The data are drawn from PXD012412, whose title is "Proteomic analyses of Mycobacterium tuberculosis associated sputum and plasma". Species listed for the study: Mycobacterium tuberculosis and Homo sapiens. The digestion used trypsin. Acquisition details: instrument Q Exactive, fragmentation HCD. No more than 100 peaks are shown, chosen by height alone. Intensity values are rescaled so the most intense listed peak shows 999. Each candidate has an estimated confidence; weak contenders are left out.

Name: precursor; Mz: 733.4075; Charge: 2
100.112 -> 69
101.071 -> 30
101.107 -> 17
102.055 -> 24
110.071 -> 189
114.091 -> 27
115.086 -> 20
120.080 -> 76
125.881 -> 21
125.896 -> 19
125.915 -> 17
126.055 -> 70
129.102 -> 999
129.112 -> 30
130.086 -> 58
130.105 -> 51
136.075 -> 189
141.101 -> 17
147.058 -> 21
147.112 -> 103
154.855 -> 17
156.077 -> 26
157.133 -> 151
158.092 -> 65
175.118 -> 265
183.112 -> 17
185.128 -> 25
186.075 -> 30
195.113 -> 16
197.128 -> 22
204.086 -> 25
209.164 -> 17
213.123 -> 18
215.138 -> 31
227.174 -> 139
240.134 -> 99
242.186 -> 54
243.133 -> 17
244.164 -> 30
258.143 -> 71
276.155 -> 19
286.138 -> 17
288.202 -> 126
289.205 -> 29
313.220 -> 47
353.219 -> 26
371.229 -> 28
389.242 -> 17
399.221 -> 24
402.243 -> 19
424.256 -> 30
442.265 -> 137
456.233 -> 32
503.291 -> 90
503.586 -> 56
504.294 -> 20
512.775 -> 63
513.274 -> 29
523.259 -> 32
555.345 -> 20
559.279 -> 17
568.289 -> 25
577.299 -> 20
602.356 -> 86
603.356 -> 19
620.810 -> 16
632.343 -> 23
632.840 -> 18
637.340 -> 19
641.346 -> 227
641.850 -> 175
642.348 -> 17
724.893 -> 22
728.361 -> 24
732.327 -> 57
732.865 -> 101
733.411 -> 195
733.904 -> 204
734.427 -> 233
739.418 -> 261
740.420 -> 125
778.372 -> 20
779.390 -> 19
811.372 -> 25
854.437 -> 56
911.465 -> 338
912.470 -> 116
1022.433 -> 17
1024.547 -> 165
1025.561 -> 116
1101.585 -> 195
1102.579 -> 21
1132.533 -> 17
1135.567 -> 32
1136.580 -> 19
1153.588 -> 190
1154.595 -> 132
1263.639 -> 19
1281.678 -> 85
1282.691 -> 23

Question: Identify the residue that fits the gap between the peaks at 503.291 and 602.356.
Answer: The gap equals 99.065 and corresponds to valine (V), which has a residue mass of 99.068.

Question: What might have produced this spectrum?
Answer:
- AIKELGDHVTNLR | almost certain

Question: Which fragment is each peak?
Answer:
| m/z | ion |
|---|---|
| 911.465 | y8 |
| 175.118 | y1 |
| 739.418 | y6 |
| 641.346 | y11^2 |
| 733.411 | precursor^2 |
| 1153.588 | y10 |
| 110.071 | H immonium |
| 641.850 | y11^2+i |
| 1024.547 | y9 |
| 157.133 | a2 |
| 442.265 | b4 |
| 1154.595 | y10+i |
| 288.202 | y2 |
| 740.420 | y6+i |
| 912.470 | y8+i |
| 240.134 | internal-KE-H2O |
| 503.291 | y4 |
| 602.356 | y5 |
| 1281.678 | y11 |
| 258.143 | internal-KE |
| 158.092 | y1-NH3 |
| 512.775 | y9^2 |
| 854.437 | y7 |
| 242.186 | internal-IK |
| 313.220 | b3 |
| 1135.567 | y10-H2O |
| 456.233 | y8^2 |
| 215.138 | internal-EL-CO |
| 424.256 | b4-H2O |
| 129.112 | R immonium |
| 289.205 | y2+i |
| 513.274 | y9^2+i |
| 371.229 | internal-IKE |
| 353.219 | internal-IKE-H2O |
| 185.128 | b2 |
| 568.289 | y10-H2O^2 |
| 102.055 | E immonium |
| 1282.691 | y11+i |
| 632.343 | y11-H2O^2 |
| 724.893 | precursor-NH3^2 |
| 504.294 | y4+i |
| 555.345 | b5 |
| 577.299 | y10^2 |
| 1136.580 | y10-H2O+i |
| 402.243 | y3 |
| 637.340 | b12-H2O^2 |
| 603.356 | y5+i |
| 632.840 | y11-H2O^2+i |
| 101.107 | K immonium |
| 243.133 | internal-EL |
| 642.348 | y11^2+2i |
| 286.138 | internal-LGD |

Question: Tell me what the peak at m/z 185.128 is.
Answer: That's b2 at m/z 185.128, in other words the first 2 residues (AI), charge 1+.

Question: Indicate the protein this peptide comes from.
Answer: Ferritin heavy chain (FTH1, P02794, Homo sapiens), residues 145 to 157.